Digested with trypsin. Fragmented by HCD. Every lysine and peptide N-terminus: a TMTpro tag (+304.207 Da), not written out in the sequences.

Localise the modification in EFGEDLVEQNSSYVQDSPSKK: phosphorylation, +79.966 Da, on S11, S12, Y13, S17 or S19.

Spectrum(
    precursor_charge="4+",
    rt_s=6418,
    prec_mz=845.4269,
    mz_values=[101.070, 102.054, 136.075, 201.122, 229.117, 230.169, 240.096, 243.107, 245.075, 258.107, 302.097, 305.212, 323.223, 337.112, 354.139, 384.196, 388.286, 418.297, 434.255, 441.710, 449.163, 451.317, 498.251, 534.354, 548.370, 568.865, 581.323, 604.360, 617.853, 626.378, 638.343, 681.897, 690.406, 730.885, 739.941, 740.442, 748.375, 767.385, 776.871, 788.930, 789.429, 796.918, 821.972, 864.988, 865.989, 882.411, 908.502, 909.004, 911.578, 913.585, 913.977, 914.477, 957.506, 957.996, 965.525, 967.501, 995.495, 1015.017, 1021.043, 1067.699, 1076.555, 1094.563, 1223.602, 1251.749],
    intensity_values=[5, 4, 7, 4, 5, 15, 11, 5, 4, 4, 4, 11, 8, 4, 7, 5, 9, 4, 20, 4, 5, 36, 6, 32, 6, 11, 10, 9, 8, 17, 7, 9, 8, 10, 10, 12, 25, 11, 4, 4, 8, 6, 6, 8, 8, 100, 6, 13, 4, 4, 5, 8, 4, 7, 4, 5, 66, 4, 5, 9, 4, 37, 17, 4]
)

Site assignment: S17 (EFGEDLVEQNSSYVQDS[Phospho]PSKK). On the basis of y4++ at 534.354 and y4 at 1067.699, the site that fits is S17, not S19. The modification must be on S17, not on Y13, to fit y5++ at 617.853 and y8++ at 788.930. The assignment to S17 agrees with y5++ at 617.853 and y8++ at 788.930, while the assignment to S12 does not.

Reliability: 99%
Fragment matches:
101.070	Imm-Q
102.054	Imm-E
136.075	Imm-Y
201.122	DL-CO internal
229.117	DL internal
240.096	EQ-H2O internal
243.107	QN internal
245.075	ED internal
258.107	EQ internal
302.097	GED internal
305.212	cleaved tag
434.255	b1
449.163	FGED internal
451.317	y1
534.354	y4++
568.865	y5-H3PO4++
581.323	b2
617.853	y5++
626.378	y6-H3PO4++
638.343	b3
690.406	y7-H3PO4++
730.885	y7-NH3++
739.941	y8-H3PO4++
740.442	y8-H3PO4++ isotope
767.385	b4
788.930	y8++
789.429	y8++ isotope
864.988	y10-H3PO4++
882.411	b5
908.502	y11-H3PO4++
913.977	y10++
914.477	y10++ isotope
965.525	y12-H3PO4++
967.501	a6
995.495	b6
1067.699	y4
1076.555	b7-H2O
1094.563	b7
1223.602	b8
1251.749	y6-H3PO4